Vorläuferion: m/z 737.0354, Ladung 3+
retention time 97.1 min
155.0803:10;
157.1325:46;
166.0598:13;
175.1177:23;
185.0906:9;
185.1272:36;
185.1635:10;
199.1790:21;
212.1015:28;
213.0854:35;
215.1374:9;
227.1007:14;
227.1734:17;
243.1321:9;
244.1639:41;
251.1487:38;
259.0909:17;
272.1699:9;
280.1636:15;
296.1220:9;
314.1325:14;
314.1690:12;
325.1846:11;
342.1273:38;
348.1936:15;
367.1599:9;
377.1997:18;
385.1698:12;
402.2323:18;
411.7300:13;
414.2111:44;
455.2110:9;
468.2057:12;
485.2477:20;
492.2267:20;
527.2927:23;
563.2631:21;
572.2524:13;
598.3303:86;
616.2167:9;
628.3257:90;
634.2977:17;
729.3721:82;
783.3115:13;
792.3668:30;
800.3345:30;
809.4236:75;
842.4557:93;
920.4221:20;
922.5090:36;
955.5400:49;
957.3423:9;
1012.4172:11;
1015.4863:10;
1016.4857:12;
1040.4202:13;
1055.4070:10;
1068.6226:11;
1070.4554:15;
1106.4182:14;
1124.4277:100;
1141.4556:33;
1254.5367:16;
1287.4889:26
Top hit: AIEEEGGNPDEIILTPESAPK
Est. probability: 0.99
Modifications: none
Elemental formula: C95H153N23O37
Theoretical neutral mass: 2208.0798 Da
Error: +2.1 ppm
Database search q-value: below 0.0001
Source protein: Scaffold attachment factor B (safb, A0A671VNI5)
Order taken from the database: A1-I2, G6-N8, P9-D10, P16-E17, S18-A19, P20-K21
Annotated peaks: {"y2": 244.1639, "y4": 402.2323, "y6": 628.3257, "y7": 729.3721, "y8": 842.4557, "y9": 955.5400, "y10": 1068.6226, "b2": 185.1272, "b3": 314.1690, "b5": 572.2524, "b8": 800.3345, "b10": 1012.4172, "b11": 1141.4556, "b12": 1254.5367, "b8-NH3": 783.3115, "b11-NH3": 1124.4277, "a2": 157.1325, "internal PD-CO": 185.0906, "internal II-CO": 199.1790, "internal NP": 212.1015, "internal PD": 213.0854, "internal LT": 215.1374, "internal PE": 227.1007, "internal II": 227.1734, "internal IE": 243.1321, "internal EE": 259.0909, "internal PES-H2O": 296.1220, "internal PES": 314.1325, "internal PDE": 342.1273, "internal PESA": 385.1698, "internal PDEI": 455.2110}

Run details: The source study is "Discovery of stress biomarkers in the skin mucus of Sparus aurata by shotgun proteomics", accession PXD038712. This sample is of Sparus aurata origin. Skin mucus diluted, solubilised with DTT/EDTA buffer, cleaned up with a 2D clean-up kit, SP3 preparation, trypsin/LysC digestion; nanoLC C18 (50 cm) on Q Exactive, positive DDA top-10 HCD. The sample: material: skin mucus; treatment: hypoxia. For digestion, trypsin was used. Analysis was carried out on Q Exactive.